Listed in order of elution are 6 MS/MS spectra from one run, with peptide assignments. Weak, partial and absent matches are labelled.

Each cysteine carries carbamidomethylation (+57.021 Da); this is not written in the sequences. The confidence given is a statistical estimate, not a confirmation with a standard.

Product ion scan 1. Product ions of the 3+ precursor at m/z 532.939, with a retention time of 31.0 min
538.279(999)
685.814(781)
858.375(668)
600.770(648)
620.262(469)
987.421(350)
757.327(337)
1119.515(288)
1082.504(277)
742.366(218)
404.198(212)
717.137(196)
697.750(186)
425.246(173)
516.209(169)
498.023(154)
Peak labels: 620.26 = y5; 757.33 = y6 +H; 858.38 = y7 +T; 987.42 = y8 +E; 600.77 = y10++ +NV; 742.37 = y13++ +LGL; 516.21 = y4-NH3
ID: ILGLNVETHSENN(deam)R
Match confidence: 75%
Also possible: ILGLNVETHSEN(deam)NR (20%)

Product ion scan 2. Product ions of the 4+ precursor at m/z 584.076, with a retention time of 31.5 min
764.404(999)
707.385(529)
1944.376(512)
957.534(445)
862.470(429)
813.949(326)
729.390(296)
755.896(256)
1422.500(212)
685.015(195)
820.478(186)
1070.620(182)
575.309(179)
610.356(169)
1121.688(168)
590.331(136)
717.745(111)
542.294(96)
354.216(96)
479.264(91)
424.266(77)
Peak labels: 707.39 = y6; 820.48 = y7 +I; 957.53 = y8 +H; 479.26 = y8++; 1070.62 = y9 +L; 764.40 = y14++; 862.47 = y16++ +PV; 575.31 = y16+++; 610.36 = b6; 813.95 = b16++; 755.90 = y14-NH3++
ID: PKPTSVPVASGNQLHIGNYVVR
Match confidence: 90%
Elemental formula: C104H169N31O30

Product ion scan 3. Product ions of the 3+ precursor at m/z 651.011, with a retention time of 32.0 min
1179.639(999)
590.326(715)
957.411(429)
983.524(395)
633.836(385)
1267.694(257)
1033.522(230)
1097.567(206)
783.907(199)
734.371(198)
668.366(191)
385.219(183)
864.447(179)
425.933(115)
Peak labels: 668.37 = y6; 983.52 = y9 +ESV; 1179.64 = y11 +PV; 590.33 = y11++; 633.84 = y12++ +S; 734.37 = y14++ +NS; 783.91 = y15++ +V; 1097.57 = b11
ID: GDVIVNSSPVESVHVDVAK
Match confidence: 90%
Elemental formula: C84H139N23O30

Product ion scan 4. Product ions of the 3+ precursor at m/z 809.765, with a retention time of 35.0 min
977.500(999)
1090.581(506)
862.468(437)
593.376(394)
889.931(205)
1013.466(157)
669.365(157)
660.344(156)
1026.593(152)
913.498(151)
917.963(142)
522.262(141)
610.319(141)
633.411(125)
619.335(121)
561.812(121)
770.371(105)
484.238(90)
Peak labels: 633.41 = y5; 862.47 = y7 +ND; 977.50 = y8 +D; 1090.58 = y9 +L; 917.96 = y16++; 593.38 = b5; 561.81 = b10++; 669.37 = b12++ +NT; 1026.59 = y9-CH4SO; 610.32 = b11-NH3++; 660.34 = b12-H2O++
ID: KIITHPNFNGNTLDNDIM(ox)LIK
Match confidence: 90%
Elemental formula: C107H175N29O33S | Cleavage: one end was not made by the enzyme

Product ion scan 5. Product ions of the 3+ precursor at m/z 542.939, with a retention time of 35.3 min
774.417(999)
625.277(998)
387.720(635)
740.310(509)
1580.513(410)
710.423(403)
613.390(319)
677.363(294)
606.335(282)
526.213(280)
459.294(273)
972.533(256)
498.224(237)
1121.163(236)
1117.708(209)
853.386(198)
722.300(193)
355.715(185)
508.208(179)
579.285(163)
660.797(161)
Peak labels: 459.29 = y4; 606.34 = y5 +M(ox); 677.36 = y6 +A; 774.42 = y7 +P; 387.72 = y7++; 526.21 = b5; 625.28 = b6 +V; 740.31 = b7 +D; 853.39 = b8 +L; 710.42 = y7-CH4SO; 355.72 = y7-CH4SO++; 508.21 = b5-H2O; 722.30 = b7-H2O
ID: VSSVEVDLPAM(ox)LAQK, carrying an aluminium ion in place of three protons (+23.958 Da) at an undetermined site
Match confidence: 90%

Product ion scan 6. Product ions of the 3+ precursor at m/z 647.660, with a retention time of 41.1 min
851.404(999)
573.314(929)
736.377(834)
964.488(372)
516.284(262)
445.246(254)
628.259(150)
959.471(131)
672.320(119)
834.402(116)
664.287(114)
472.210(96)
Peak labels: 445.25 = y4; 516.28 = y5 +A; 573.31 = y6 +G; 736.38 = y7 +Y; 851.40 = y8 +D; 964.49 = y9 +L; 664.29 = b7; 959.47 = b10-H2O
ID: SSTSDSVVTLLDYGAGNVR
Match confidence: 90%
Elemental formula: C81H133N23O32 | Cleavage: one end was not made by the enzyme

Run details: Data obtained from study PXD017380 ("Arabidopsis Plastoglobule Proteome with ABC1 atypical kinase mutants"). Species: Arabidopsis thaliana. Thylakoids pelleted from leaf homogenate; plastoglobules released by sonication and floated on sucrose, lyophilized; SDS-PAGE, lanes cut into 7 or 9 slices, in-gel trypsin digestion; label-free nano-LC-MS/MS on Q Exactive. Sample details: strain: Col-0; time: 2.5 weeks growth; medium: soil, 16 hour photoperiod. For digestion, trypsin was used. Acquisition was done on Q Exactive.